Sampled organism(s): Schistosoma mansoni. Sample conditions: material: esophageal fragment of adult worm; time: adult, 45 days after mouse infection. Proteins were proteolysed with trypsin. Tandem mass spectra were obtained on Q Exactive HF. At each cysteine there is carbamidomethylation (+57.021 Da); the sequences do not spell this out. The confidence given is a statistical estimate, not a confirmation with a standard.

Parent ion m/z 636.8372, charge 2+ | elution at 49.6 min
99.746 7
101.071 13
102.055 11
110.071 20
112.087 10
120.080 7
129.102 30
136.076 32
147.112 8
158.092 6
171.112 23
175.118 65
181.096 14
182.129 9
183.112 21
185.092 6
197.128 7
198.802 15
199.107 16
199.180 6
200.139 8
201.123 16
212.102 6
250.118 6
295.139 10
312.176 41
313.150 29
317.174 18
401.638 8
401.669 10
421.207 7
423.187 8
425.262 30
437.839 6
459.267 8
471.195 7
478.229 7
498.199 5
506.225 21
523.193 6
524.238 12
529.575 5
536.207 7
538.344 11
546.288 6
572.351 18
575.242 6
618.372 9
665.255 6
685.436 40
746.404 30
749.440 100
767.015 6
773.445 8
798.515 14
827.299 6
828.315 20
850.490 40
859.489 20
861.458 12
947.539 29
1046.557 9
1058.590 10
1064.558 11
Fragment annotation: 175.118 [y1] | 312.176 [y2] | 425.262 [y3] | 538.344 [y4] | 749.440 [y6] | 850.490 [y7] | 947.539 [y8] | 423.187 [b4] | 524.238 [b5] | 158.092 [y1-17] | 618.372 [y5-17] | 506.225 [b5-18] | 183.112 [a2] | 171.112 [int PT-28] | 181.096 [int PT-18] | 199.107 [int PT] | 212.102 [int NP] | 295.139 [int PTN-18] | 313.150 [int PTN] | 101.071 [Q immonium] | 110.071 [H immonium] | 112.087 [R-17 immonium]
Peptide: (-17.03)-QVDPTNPLIHR
Posterior probability: 0.99
Modified residues: cyclisation to pyroglutamate on the N-terminus | Calculated monoisotopic mass: 1271.6622 Da | Precursor mass error: -1.9 ppm | Explained intensity: 52% | Backbone bonds with an ion: 7 of 10 | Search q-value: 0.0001
Further peaks fit a co-eluting peptide: GSGGNTLIIGNLR [z=2] - 459.267 [y4] | 572.351 [y5] | 685.436 [y6] | 798.515 [y7]